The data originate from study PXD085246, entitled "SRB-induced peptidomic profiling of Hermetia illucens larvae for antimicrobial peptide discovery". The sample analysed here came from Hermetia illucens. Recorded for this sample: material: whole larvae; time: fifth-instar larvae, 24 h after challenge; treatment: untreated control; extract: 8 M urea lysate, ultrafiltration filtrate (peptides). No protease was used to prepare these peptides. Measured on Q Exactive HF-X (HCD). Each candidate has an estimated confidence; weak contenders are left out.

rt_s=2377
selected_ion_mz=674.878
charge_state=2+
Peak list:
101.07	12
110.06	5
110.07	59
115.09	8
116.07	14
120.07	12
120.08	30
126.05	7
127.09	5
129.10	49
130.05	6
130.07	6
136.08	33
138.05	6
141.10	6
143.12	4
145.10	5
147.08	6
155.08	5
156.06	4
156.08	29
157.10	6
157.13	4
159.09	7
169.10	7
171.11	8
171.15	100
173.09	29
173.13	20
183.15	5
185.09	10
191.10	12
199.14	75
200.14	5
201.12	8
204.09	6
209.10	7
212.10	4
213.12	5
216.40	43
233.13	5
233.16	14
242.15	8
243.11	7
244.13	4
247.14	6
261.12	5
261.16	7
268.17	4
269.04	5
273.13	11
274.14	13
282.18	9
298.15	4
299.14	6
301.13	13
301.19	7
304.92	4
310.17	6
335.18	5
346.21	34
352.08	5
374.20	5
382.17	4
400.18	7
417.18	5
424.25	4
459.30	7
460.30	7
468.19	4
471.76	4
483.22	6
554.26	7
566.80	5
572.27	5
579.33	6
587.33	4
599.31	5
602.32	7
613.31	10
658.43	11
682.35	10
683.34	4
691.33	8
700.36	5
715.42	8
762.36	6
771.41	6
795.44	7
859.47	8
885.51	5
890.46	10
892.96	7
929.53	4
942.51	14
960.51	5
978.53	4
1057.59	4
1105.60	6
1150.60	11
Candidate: VVFIKAPSSQTAT
Conf.: almost certain, 99%
Chemical formula: C61H101N15O19
Calculated monoisotopic mass: 1347.7398 Da
Share of listed intensity explained: 37%
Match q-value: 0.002
Observed mass: 1347.741 Da
Order not fixed by the main ion series: P7-S9
Ion assignments:
y1	120.07
y2	191.10
y7	691.33
y8	762.36
y9	890.46
y11	1150.60
b2	199.14
b3	346.21
b4	459.30
b6	658.43
b9	929.53
b10	1057.59
y2-18	173.09
y3-18	274.14
y11-18^2+	566.80
a2	171.15
internal PSSQ	400.18
internal FIKA	460.30
internal PSSQTA	572.27
imm. Q	101.07
imm. F	120.08